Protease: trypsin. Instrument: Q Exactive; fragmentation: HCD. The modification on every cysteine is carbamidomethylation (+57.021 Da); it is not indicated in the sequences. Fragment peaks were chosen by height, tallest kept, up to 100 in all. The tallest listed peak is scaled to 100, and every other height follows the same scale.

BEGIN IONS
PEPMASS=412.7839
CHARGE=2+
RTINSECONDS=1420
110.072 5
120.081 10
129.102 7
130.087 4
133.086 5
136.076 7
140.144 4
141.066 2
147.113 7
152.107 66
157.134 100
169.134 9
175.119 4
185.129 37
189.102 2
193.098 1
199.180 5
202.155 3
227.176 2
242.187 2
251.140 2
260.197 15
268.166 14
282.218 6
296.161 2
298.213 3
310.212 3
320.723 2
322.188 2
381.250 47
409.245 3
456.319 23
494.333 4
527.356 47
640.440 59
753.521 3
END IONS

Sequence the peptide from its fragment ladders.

Precursor at m/z 412.7839 and 2+, hence neutral mass 823.553 Da.

y series, read from the C-terminus, starting from water plus a proton (19.018):
y1 147.113: +128.095 = K
y2 260.197: +113.084 = L/I
y 456.319: +196.122 = a gap (could be P + V, in either order)
y 527.356: +71.037 = A
y 640.440: +113.084 = L/I
y 753.521: +113.081 = L/I
Mass difference, last y ion to MH+: 71.04 = A

Starting from a proton (1.007), the b series reads from the N-terminus:
b2 185.129: +184.122 = a gap (could be A + L/I, in either order)
b3 298.213: +113.084 = L/I

Putting the steps together: ALLA(196.122 Da)LK. This is not a full sequence. Each L may be isoleucine.

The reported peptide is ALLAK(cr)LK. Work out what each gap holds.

K(cr) weighs 196.121, for the gap of 196.122.
Its calculated mass is 823.553 Da, and the precursor gives 823.553.

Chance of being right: 99%
Ion assignments:
129.10: y1-H2O
130.09: y1-NH3
147.11: y1
157.13: a2
185.13: b2
199.18: LL-CO internal
227.18: LL internal
242.19: y2-H2O
260.20: y2
268.17: AK(cr) internal
282.22: K(cr)L-CO internal
298.21: b3
310.21: K(cr)L internal
320.72: y5 2+
381.25: LAK(cr) internal
456.32: y3
494.33: LLAK(cr) internal
527.36: y4
640.44: y5
753.52: y6